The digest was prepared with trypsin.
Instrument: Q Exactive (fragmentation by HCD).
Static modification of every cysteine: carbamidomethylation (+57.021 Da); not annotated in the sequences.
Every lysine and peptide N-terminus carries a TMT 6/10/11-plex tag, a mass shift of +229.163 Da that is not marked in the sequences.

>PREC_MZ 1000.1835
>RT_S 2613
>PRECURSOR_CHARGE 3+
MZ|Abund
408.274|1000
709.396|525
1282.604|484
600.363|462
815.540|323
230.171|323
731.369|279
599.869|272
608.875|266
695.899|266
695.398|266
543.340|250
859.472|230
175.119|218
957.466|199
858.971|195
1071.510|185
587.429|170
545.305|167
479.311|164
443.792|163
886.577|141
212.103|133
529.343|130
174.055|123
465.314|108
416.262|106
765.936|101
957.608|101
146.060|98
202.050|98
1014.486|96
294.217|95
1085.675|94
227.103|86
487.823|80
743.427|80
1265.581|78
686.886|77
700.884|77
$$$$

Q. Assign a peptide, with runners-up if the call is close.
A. KIDAAQNW(diox)LADPNGGPEGEEQIR
Chance of being right: 90%

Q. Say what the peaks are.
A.
mz,ion
408.274,b3^2+
709.396,b8^2+
1282.604,y12
600.363,b7^2+
815.540,b3
230.171,whole tag
731.369,y6
543.340,b6^2+
859.472,b11^2+ M+1
175.119,y1
957.466,y8
858.971,b11^2+
1071.510,y10
587.429,b1
545.305,y4
479.311,b5^2+
443.792,b4^2+
886.577,b4
212.103,PN internal
416.262,y3
765.936,b9^2+
957.608,b5
1014.486,y9
294.217,b1^2+
1085.675,b6
227.103,PE internal
1265.581,y12-NH3
700.884,b8-NH3^2+